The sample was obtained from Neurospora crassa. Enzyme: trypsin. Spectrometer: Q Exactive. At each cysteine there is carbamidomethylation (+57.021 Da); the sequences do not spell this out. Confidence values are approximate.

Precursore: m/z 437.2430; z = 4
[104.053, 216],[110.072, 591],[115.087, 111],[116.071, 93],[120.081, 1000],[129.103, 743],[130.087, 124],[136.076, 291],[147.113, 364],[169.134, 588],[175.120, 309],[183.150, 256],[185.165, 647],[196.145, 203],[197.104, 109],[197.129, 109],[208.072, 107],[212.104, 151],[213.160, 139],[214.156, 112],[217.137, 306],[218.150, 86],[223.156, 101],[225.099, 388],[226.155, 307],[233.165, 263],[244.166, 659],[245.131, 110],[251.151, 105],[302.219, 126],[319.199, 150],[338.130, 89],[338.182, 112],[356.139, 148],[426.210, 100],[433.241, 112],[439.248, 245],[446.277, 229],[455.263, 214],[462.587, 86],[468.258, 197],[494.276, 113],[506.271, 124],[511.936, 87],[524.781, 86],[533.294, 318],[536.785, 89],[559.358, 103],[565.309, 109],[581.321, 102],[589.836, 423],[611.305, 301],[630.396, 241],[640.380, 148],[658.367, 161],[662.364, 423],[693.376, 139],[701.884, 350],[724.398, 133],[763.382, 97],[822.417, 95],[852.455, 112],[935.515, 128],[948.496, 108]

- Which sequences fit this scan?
  VLMSHLGRPDGKPNPK (99%)

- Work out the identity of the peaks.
  147.113 → y1 +K
244.166 → y2 +P
455.263 → y4 +PN
640.380 → y6 +GK
852.455 → y8 +PD
533.294 → y10^2+ +GR
589.836 → y11^2+ +L
658.367 → y12^2+ +H
439.248 → y12^3+
701.884 → y13^2+ +S
468.258 → y13^3+
511.936 → y14^3+ +M
213.160 → b2 +VL
129.103 → y1-H2O
130.087 → y1-NH3
226.155 → y2-H2O
524.781 → y10-NH3^2+
581.321 → y11-NH3^2+
693.376 → y13-NH3^2+
185.165 → a2
338.130 → internal MSH-H2O
338.182 → internal SHL
356.139 → internal MSH
426.210 → internal GRPD
104.053 → M immonium
110.072 → H immonium

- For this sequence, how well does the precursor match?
  The error is +1.3 ppm relative to the theoretical m/z of 437.2424.

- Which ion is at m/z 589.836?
  The identity of the m/z 589.836 peak is y11^2+: the last 11 residues (LGRPDGKPNPK), charge 2+.

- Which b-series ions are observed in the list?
  b2.